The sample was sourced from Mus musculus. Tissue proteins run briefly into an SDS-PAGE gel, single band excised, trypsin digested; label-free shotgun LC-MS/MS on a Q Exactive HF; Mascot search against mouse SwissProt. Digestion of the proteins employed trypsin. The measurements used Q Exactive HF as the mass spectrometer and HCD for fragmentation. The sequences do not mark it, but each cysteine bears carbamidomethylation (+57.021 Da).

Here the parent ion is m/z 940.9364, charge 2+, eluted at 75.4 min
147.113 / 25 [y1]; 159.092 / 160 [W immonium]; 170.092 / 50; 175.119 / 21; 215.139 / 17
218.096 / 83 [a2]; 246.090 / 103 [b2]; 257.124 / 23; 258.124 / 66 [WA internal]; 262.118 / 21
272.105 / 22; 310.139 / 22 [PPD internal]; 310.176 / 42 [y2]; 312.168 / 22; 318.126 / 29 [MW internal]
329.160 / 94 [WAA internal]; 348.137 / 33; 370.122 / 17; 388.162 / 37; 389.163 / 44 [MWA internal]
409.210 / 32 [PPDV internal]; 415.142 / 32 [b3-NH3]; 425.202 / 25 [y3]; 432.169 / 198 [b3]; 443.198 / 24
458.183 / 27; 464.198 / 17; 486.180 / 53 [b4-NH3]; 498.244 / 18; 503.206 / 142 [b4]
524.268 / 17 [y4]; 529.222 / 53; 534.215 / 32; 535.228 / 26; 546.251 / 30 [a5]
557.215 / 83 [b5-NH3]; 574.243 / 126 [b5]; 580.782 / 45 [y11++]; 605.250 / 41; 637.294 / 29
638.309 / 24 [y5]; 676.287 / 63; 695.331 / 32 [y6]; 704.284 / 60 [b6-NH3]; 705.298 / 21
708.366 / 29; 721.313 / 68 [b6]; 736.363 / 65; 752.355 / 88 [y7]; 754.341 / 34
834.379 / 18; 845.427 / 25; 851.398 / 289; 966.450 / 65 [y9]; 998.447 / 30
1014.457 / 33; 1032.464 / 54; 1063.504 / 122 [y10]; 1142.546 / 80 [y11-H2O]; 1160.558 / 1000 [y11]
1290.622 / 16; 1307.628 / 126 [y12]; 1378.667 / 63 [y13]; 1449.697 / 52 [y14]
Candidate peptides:
#1 NMWAAFPPDVGGNVDYK (99%)
PTMs: none; Error: +1.0 ppm; Share of listed intensity explained: 73%; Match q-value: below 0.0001; Precursor neutral mass: 1879.858 Da